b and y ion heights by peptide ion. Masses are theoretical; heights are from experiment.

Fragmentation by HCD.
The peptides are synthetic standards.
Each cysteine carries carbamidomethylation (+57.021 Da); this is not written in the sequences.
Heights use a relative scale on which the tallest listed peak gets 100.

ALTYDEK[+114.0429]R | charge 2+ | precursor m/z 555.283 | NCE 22
175.119 6 y1
185.128 40 b2
286.176 27 b3
412.698 5 y5^2+
417.257 10 y2
463.222 100 y6^2+
519.764 12 y7^2+
564.266 5 b5
661.326 37 y4
824.390 52 y5
925.437 91 y6
935.447 3 b7

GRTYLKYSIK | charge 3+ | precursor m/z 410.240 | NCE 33
147.113 69 y1
214.130 15 b2
255.650 2 y4^2+
260.197 31 y2
315.178 34 b3
319.697 5 y5^2+
347.229 48 y3
360.214 2 b6^2+
376.239 1 y6^2+
441.745 21 b7^2+
478.241 100 b4
485.261 25 b8^2+
510.292 68 y4
541.803 2 b9^2+
591.325 71 b5
638.387 22 y5
719.420 31 b6
751.471 2 y6
882.483 2 b7
969.515 3 b8

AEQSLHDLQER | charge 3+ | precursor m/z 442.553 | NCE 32
175.119 29 y1
201.087 42 b2
304.162 11 y2
329.146 3 b3
399.199 100 y6^2+
432.220 23 y3
455.741 15 y7^2+
499.257 27 y8^2+
545.304 55 y4
563.286 12 y9^2+
627.807 11 y10^2+
660.331 90 y5
781.348 1 b7
797.390 58 y6
910.474 16 y7
997.506 11 y8

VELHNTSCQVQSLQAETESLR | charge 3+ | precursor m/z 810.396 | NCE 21
175.119 9 y1
229.118 5 b2
288.203 3 y2
375.235 15 y3
467.235 9 y8^2+
504.278 10 y4
523.777 5 y9^2+
535.240 21 b9^2+
567.293 9 y10^2+
584.774 36 b10^2+
593.304 8 b5
605.325 23 y5
631.323 8 y11^2+
648.804 36 b11^2+
680.857 9 y12^2+
692.320 32 b12^2+
694.352 5 b6
734.368 41 y6
748.862 18 b13^2+
781.384 7 b7
805.405 100 y7
812.891 34 b14^2+
848.410 23 b15^2+
912.931 9 b16^2+
933.464 70 y8
941.415 5 b8
963.455 8 b17^2+
1027.976 4 b18^2+
1046.548 24 y9
1069.473 22 b9
1071.492 4 b19^2+
1133.580 36 y10
1168.542 26 b10
1261.638 25 y11
1296.600 10 b11
1360.707 4 y12

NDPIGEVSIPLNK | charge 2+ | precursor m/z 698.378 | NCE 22
147.113 1 y1
230.077 9 b2
261.156 3 y2
327.130 6 b3
440.214 6 b4
471.293 45 y4
497.235 3 b5
583.843 100 y11^2+
626.278 8 b6
641.356 4 y12^2+
671.409 12 y6
725.346 7 b7
770.477 11 y7
812.378 3 b8
899.520 4 y8
925.463 7 b9
956.541 21 y9
1069.625 3 y10
1166.678 11 y11

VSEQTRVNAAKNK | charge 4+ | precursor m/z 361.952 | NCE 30
147.113 9 y1
187.108 5 b2
230.648 1 y4^2+
261.156 40 y2
266.166 3 y5^2+
389.251 9 y3
420.234 2 y11^3+
449.244 4 y12^3+
450.772 7 y8^2+
460.288 10 y4
501.296 50 y9^2+
531.325 11 y5
565.325 100 y10^2+
629.847 17 y11^2+
645.368 6 y6
701.358 1 b6

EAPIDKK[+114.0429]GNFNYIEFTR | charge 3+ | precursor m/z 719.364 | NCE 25
201.087 19 b2
423.235 15 y3
552.278 50 y4
665.362 62 y5
815.920 35 y12^2+
828.425 42 y6
873.434 62 y13^2+
929.976 27 y14^2+
942.468 27 y7
978.502 100 y15^2+
1089.536 8 y8
1260.601 8 y10

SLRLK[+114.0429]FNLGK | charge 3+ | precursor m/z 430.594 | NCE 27
147.113 8 y1
179.116 5 b3^2+
201.123 9 b2
204.134 27 y2
289.668 2 y5^2+
317.218 21 y3
356.727 16 b5^2+
357.224 21 b3
410.737 2 y6^2+
430.261 7 b6^2+
431.261 36 y4
467.279 6 y7^2+
470.309 9 b4
543.825 4 b8^2+
545.330 100 y8^2+
572.335 2 b9^2+
578.330 58 y5
601.872 29 y9^2+
712.446 8 b5
820.468 5 y6
859.515 3 b6
933.552 2 y7
973.558 2 b7

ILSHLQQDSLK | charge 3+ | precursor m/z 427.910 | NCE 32
147.113 57 y1
227.175 8 b2
260.197 15 y2
347.229 37 y3
451.266 14 b4
462.256 16 y4
484.762 100 y8^2+
528.278 69 y9^2+
584.820 39 y10^2+
590.314 19 y5
718.373 39 y6
831.457 71 y7
968.516 8 y8
1022.527 2 b9
1055.548 3 y9

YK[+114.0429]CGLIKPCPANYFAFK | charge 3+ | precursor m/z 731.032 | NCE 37
136.074 100 Imm-Y
147.113 40 y1
294.181 45 y2
365.218 17 y3
406.208 15 b2
479.245 3 y8^2+
512.287 18 y4
559.260 7 y9^2+
566.239 16 b3
607.787 5 y10^2+
617.807 2 b9^2+
623.261 5 b4
671.834 8 y11^2+
675.350 12 y5
736.345 12 b5
758.874 6 b12^2+
789.393 13 y6
840.405 4 b13^2+
849.429 9 b6
860.430 10 y7
893.444 7 y15^2+
957.483 56 y8
1117.514 12 y9
1214.566 40 y10
1342.661 9 y11

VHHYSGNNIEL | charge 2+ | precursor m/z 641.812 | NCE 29
132.102 5 y1
237.135 7 b2
261.145 8 y2
374.194 6 b3
398.180 6 b7^2+
455.202 100 b8^2+
511.744 36 b9^2+
537.257 5 b4
576.265 20 b10^2+
624.289 4 b5
795.353 8 b7
909.396 50 b8
1022.480 26 b9
1151.523 5 b10